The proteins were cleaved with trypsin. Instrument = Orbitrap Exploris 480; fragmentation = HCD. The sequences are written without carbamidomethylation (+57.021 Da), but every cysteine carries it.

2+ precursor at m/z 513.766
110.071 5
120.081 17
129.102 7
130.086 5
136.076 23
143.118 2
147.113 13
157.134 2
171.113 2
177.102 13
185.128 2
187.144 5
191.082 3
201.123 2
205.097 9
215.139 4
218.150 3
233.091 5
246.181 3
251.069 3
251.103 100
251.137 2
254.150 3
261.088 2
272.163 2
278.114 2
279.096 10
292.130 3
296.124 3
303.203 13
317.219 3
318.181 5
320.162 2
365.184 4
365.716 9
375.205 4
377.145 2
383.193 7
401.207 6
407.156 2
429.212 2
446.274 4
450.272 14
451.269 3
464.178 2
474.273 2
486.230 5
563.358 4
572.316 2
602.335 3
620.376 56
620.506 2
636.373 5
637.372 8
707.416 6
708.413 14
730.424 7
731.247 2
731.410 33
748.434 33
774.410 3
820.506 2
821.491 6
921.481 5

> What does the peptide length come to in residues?
9 residues long.

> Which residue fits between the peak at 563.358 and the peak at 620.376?
Difference 57.018, in line with glycine (G) (residue mass 57.021).

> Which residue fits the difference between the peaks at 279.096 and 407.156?
A residue mass of 128.059, that of glutamine (Q), matches the observed gap of 128.060.

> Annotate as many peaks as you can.
147.11 is y1 +K, 246.18 is y2 +V, 303.20 is y3 +G, 450.27 is y4 +F, 563.36 is y5 +L, 620.38 is y6 +G, 748.43 is y7 +Q, 279.10 is b2 +DY, 407.16 is b3 +Q, 464.18 is b4 +G, 129.10 is y1-18, 130.09 is y1-17, 731.41 is y7-17, 261.09 is b2-18, 251.10 is a2, 143.12 is int(GL-28), 171.11 is int(GL), 177.10 is int(FG-28), 205.10 is int(FG), 292.13 is int(YQ), 318.18 is int(GLF), 375.21 is int(GLFG), 120.08 is immonium F, 136.08 is immonium Y

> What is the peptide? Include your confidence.
DYQGLFGVK
Estimated confidence: secure
Close rivals: none

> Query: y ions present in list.
y1, y2, y3, y4, y5, y6 and y7.

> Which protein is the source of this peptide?
Actin-binding LIM protein 1 (Ablim1, Q8K4G5), residues 276 to 284; it is shared, with other genes numbering 1.